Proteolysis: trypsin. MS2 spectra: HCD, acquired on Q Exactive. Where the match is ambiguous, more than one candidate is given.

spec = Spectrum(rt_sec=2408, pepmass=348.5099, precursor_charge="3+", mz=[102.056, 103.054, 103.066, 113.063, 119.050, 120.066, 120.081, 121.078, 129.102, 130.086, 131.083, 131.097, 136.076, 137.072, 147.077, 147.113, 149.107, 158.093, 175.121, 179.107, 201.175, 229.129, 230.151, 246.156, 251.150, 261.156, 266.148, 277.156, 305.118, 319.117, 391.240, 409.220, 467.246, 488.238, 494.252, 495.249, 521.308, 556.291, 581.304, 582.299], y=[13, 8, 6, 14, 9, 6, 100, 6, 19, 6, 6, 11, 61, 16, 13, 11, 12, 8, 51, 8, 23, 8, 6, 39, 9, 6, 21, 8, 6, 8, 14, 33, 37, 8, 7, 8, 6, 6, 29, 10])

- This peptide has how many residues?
  Residues: 8.

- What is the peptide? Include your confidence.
  KTEEFYAR
Confidence in the match: near certain
Runners-up: nothing close

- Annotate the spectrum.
  102.056 Imm-E, 120.081 Imm-F, 136.076 Imm-Y, 158.093 y1-NH3, 175.121 y1, 229.129 y2-NH3, 230.151 b2, 246.156 y2, 409.220 y3, 488.238 b4, 556.291 y4

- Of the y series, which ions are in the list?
  y1, y2, y3 and y4.

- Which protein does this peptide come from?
  Cytochrome c oxidase subunit 5C (A0A7I4EK16), residues 50 to 57; the same sequence is also encoded elsewhere (other genes: 2).

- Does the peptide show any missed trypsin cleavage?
  1 (after K1).